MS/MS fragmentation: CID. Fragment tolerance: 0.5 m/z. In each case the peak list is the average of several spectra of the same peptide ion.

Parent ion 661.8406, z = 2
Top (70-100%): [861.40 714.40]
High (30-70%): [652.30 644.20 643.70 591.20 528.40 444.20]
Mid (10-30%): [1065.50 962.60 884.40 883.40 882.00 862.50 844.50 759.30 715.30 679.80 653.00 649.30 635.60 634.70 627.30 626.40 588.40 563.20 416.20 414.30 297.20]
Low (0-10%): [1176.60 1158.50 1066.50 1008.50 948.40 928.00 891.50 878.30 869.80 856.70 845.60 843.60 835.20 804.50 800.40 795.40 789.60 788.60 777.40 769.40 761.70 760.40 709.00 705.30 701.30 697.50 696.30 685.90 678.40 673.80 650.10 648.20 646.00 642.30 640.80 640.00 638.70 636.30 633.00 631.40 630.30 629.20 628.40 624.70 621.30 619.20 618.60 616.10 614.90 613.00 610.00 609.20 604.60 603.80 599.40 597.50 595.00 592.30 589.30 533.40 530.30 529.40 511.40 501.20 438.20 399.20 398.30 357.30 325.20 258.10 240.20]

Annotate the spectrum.
b(2) = 258.10, b(3)-H2O = 297.20, y(3) = 357.30, y(4) = 414.30, b(4)-H2O = 444.20, y(5) = 528.40, y(5) M+1 = 529.40, y(11)-H2O^2+ = 588.40, b(5)-H2O = 591.20, b(5) = 609.20, y(6) = 627.30, y(6) M+1 = 628.40, prec-H2O^2+ = 653.00, b(6) = 696.30, y(7) = 714.40, y(7) M+1 = 715.30, b(7)-H2O = 777.40, b(7) = 795.40, y(8)-NH3 = 844.50, y(8)-NH3 M+1 = 845.60, y(8) = 861.40, y(8) M+1 = 862.50, b(9)-H2O = 948.40, y(9) = 1008.50, y(10) = 1065.50, y(10) M+1 = 1066.50, b(11)-H2O = 1158.50

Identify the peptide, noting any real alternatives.
#1 EQGFFSVNGPLK: 99%

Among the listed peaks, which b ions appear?
b2, b5, b6 and b7.

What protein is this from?
Uncharacterized protein C777.12c (SPCC777.12c, O74551), residues 167 to 178.

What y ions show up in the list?
y3, y4, y5, y6, y7, y8, y9 and y10.

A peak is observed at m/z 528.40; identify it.
That's y(5) at m/z 528.40, in other words the last 5 residues (NGPLK), charge 1+.